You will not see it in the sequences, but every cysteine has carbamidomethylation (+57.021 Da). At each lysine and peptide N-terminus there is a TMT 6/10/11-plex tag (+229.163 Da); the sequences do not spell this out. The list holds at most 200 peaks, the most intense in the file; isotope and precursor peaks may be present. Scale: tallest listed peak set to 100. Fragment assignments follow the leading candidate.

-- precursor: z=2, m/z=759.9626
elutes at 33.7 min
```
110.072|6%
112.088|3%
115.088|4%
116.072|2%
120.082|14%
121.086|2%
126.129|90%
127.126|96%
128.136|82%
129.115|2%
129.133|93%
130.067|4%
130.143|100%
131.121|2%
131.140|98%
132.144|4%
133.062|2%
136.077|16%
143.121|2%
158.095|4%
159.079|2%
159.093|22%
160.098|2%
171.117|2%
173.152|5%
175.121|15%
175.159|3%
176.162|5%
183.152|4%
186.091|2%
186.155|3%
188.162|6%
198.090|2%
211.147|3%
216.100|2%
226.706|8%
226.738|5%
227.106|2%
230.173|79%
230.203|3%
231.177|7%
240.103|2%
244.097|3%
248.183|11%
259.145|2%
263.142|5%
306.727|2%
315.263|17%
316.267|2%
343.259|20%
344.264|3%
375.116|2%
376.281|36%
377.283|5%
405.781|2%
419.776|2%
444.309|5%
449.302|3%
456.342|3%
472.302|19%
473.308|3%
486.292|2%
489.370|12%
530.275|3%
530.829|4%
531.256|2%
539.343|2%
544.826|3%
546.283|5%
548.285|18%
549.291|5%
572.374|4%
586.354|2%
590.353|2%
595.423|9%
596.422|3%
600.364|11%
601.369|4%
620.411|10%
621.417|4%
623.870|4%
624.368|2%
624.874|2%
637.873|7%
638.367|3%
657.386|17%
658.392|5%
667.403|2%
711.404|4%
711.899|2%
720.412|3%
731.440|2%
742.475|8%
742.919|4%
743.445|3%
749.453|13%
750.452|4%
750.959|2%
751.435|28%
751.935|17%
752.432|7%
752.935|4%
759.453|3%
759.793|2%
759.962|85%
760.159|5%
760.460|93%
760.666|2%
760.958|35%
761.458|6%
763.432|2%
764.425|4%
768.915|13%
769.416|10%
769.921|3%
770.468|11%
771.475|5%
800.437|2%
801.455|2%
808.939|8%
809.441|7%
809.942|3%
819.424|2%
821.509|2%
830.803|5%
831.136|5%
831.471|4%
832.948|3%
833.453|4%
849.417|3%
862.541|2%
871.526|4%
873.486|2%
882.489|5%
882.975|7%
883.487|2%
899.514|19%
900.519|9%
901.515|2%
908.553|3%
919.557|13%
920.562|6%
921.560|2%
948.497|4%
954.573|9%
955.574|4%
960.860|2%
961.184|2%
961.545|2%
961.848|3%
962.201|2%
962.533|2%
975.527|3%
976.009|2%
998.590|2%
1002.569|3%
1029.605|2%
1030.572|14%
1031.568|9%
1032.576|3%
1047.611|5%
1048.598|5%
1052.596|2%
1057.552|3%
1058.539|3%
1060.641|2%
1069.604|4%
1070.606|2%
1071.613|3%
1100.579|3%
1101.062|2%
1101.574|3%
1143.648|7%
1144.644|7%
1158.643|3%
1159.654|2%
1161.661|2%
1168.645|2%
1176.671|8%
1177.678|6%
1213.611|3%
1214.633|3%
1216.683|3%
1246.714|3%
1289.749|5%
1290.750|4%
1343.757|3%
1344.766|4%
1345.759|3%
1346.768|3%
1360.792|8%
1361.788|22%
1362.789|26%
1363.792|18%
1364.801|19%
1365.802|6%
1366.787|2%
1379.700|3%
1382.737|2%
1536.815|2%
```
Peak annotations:
376.281 y1+
489.370 y2+
620.411 y3+
749.453 y4+
862.541 y5+
919.557 y6+
1047.611 y7+
1176.671 y8+
343.259 b1+
472.302 b2+
600.364 b3+
657.386 b4+
770.468 b5+
899.514 b6+
1030.572 b7+
1143.648 b8+
731.440 y4-H2O+
1029.605 y7-H2O+
1158.643 y8-H2O+
882.489 b6-NH3+
315.263 a1+
444.309 a2+
572.374 a3+
742.475 a5+
871.526 a6+
1002.569 a7+
751.435 precursor-NH3++
759.962 precursor++
230.173 tag ion
126.129 reporter ion
127.126 reporter ion
128.136 reporter ion
129.133 reporter ion
130.143 reporter ion
131.140 reporter ion
132.144 reporter ion iso1
231.177 tag ion iso1
316.267 a1+ iso1
344.264 b1+ iso1
377.283 y1+ iso1
473.308 b2+ iso1
601.369 b3+ iso1
621.417 y3+ iso1
658.392 b4+ iso1
750.452 y4+ iso1
751.935 precursor-NH3++ iso1
752.432 precursor-NH3++ iso2
752.935 precursor-NH3++ iso3
760.460 precursor++ iso1
760.958 precursor++ iso2
761.458 precursor++ iso3
771.475 b5+ iso1
883.487 b6-NH3+ iso1
900.519 b6+ iso1
901.515 b6+ iso2
920.562 y6+ iso1
921.560 y6+ iso2
1031.568 b7+ iso1
1032.576 b7+ iso2
1048.598 y7+ iso1
1144.644 b8+ iso1
1159.654 y8-H2O+ iso1
1177.678 y8+ iso1
Interpretation: LEQGIEMLK
Confidence: confident, 99%
PTMs: only the fixed ones
Calculated mass: 1517.8893 Da
Error: +14.0 ppm
Intensity explained: 68%
Measured neutral mass: 1517.911 Da
Stretches of unproven order: none

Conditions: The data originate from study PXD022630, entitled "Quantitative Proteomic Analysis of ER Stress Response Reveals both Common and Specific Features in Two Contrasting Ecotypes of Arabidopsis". The sample was prepared from Arabidopsis thaliana. Sample conditions: material: whole seedlings. Protease: trypsin. Setup: Q Exactive, HCD.